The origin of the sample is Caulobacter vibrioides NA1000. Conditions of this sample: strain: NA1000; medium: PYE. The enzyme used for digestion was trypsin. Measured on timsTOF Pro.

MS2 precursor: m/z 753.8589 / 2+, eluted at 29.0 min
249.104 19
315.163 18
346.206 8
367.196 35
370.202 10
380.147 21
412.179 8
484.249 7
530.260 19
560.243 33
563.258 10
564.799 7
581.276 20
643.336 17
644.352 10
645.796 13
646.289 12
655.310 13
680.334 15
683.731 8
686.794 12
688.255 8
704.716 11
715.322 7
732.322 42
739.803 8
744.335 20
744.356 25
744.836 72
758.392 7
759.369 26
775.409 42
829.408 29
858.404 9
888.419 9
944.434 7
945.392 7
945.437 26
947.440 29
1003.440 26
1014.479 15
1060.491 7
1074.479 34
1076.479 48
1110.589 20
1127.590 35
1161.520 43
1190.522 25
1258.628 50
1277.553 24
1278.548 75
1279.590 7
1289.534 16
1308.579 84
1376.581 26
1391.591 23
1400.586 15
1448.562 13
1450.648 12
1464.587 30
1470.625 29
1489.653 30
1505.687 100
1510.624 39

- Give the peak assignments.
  {"y2": 249.104, "y3": 380.147, "y7": 732.322, "y8": 888.419, "y9": 1003.440, "y10": 1074.479, "y11": 1161.520, "y12": 1308.579, "b3": 346.206, "b7": 775.409, "b11": 1127.590, "b12": 1258.628, "b13²⁺": 680.334, "y12-H2O²⁺": 645.796, "y12-NH3²⁺": 646.289, "b7-NH3": 758.392}

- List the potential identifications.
  - VVFSADRPPSAMTE (near certain)

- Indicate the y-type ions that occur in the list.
  y2, y3, y7, y8, y9, y10, y11 and y12.

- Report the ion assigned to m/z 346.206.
  m/z 346.206 is due to b3, that is, the first 3 residues (VVF), charge 1+.

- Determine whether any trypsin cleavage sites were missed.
  No.

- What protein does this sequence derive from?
  Chromosomal replication initiator protein DnaA (dnaA, B8GWW5), residues 281 to 294.